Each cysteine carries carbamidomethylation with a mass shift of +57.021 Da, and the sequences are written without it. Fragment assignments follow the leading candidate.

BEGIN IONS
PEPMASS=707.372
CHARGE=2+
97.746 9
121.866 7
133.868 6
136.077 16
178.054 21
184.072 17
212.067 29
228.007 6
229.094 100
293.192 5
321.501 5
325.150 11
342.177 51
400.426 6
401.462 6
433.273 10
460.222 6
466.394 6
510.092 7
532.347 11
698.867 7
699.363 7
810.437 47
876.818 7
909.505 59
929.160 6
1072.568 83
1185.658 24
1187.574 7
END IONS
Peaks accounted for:
  433.273 y4
  532.347 y5 +V
  810.437 y7 +YD
  909.505 y8 +V
  1072.568 y9 +Y
  1185.658 y10 +L
  229.094 b2 +NN
  342.177 b3 +L
  212.067 b2-NH3
  325.150 b3-NH3
  698.867 parent-NH3++
  136.077 Imm-Y
  699.363 parent-NH3++ iso1
Best candidate: NNLYVYDVASKK - 0.99
Modifications: none | Molecular formula: C64H100N16O20 | Matched intensity: 78% | Bonds covered: 6 of 11 | Precursor neutral mass: 1412.729 Da | Stretches of unproven order: Y6-D7, A9-K12

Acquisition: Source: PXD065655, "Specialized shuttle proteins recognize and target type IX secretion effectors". The sample was sourced from Flavobacterium johnsoniae. Cells cross-linked with DSSO, lysed in DDM, anti-GFP agarose pull-down, short SDS-PAGE stacking, in-gel trypsin digest; nanoLC C18 50 cm, Q Exactive Plus, data-dependent top-10 HCD, label-free quantification. Sample conditions: strain: CJ1827 (streptomycin-resistant derivative of ATCC 17061); material: cell lysate; medium: Casitone Yeast Extract (CYE); extract: anti-GFP co-immunoprecipitation after DSSO cross-linking. Digested with trypsin. Data acquired on Q Exactive Plus. Fragment m/z values are singly charged equivalents where a charge could be assigned, and as recorded otherwise.